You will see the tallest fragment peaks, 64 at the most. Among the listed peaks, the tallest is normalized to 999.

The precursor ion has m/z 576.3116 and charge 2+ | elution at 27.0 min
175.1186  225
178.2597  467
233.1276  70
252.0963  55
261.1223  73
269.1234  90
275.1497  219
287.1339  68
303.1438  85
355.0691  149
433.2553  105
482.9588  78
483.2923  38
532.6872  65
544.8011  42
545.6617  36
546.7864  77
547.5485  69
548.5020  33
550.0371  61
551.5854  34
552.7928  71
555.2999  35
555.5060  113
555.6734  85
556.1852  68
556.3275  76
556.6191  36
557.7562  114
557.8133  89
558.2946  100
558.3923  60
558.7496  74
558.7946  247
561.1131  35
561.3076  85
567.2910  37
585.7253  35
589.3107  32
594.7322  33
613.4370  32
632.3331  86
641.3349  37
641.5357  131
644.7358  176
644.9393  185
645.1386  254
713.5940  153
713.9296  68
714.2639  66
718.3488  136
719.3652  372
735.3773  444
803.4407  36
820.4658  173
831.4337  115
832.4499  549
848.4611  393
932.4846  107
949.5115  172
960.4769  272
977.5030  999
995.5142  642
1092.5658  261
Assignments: [(175.12, "y1+"), (287.13, "y2-NH3+"), (303.14, "b2-NH3+"), (433.26, "b3+"), (589.31, "b5-H2O+"), (632.33, "y5+"), (718.35, "b6-NH3+"), (719.37, "y6+"), (735.38, "b6+"), (820.47, "a7+"), (831.43, "b7-NH3+"), (832.45, "y7+"), (848.46, "b7+"), (949.51, "a8+"), (960.48, "b8-NH3+"), (977.50, "b8+"), (995.51, "y8+")]
Candidate peptides:
* RYISSQIER (prob. 99%)
Modified residues: none
Elemental formula: C49H82N16O16
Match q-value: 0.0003
Measured neutral mass: 1150.609 Da

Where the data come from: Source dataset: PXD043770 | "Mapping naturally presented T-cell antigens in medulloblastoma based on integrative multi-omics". The sample comes from Homo sapiens. Sample details: material: brain tumor tissue; clinical group: medulloblastoma; extract: HLA class I immunoprecipitation (W6/32). Protease treatment was omitted before the peptides were measured. The instrument in this experiment was Orbitrap Fusion Lumos; ions were fragmented by CID.